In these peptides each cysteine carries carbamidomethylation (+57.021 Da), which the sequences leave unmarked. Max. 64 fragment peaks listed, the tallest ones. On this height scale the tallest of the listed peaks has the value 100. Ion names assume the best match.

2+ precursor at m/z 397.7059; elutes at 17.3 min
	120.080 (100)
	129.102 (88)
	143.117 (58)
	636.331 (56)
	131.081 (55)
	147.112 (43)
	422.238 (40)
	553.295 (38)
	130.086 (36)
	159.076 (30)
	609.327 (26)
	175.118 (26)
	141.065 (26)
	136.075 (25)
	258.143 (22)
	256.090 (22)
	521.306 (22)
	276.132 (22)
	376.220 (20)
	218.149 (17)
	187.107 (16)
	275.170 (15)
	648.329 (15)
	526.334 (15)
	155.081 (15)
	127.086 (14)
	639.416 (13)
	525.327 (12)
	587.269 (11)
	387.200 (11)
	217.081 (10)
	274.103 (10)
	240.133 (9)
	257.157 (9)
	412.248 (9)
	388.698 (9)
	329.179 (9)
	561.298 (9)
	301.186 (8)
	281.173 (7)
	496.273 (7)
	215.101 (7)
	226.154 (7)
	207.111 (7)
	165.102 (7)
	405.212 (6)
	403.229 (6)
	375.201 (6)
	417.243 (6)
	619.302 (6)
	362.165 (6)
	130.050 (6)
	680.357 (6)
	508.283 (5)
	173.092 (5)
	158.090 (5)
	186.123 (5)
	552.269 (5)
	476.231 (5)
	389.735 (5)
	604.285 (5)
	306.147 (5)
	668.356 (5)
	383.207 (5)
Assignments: y1 at 147.11, y2 at 275.17, y3 at 422.24, y4 at 521.31, y5 at 636.33, b2 at 159.08, b3 at 274.10, y1-H2O at 129.10, y1-NH3 at 130.09, y2-H2O at 257.16, y2-NH3 at 258.14, y3-NH3 at 405.21, y5-NH3 at 619.30, b2-H2O at 141.07, b3-H2O at 256.09, a2 at 131.08, precursor-H2O^2 at 388.70, internal DV-CO at 187.11, internal DV at 215.10, internal TD at 217.08, internal FQ at 276.13, internal VFQ at 375.20, imm(F) at 120.08
Potential peptides:
#1 GTDVFQK | near certain
Mods: none
Formula: C35H55N9O12
Explained intensity: 58%
Bonds covered: 5 of 6
Organism: Caenorhabditis elegans
Measured neutral mass: 793.397 Da
Order not fixed by the main ion series: G1-T2

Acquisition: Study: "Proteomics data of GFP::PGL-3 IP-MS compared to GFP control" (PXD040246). Sample species: Caenorhabditis elegans. The sample: material: embryos; treatment: heat stress (26 °C); extract: GFP-Trap immunoprecipitation. The protease here was trypsin. The instrument was Orbitrap Exploris 480, and the fragmentation method was HCD.